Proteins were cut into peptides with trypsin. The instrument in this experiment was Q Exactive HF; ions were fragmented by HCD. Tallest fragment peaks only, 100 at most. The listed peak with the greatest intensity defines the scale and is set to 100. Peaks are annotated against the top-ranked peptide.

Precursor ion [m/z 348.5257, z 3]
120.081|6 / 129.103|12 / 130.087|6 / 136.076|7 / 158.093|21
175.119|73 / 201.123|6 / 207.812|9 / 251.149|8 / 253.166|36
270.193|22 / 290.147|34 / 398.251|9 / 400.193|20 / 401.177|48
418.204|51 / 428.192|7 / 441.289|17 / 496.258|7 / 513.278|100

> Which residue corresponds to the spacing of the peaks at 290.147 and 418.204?
Delta = 128.057; match: glutamine (Q) (residue mass 128.059).

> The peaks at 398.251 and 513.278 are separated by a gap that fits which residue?
Between the peaks lies a gap of 115.027, matching aspartate (D), for which the residue mass is 115.027.

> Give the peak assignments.
- y1, 175.119
- y2, 290.147
- y3, 418.204
- b2, 270.193
- b3, 398.251
- b4, 513.278
- y1-NH3, 158.093
- y3-H2O, 400.193
- y3-NH3, 401.177
- b2-NH3, 253.166

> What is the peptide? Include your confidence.
LRQDLQDR
Confidence: firm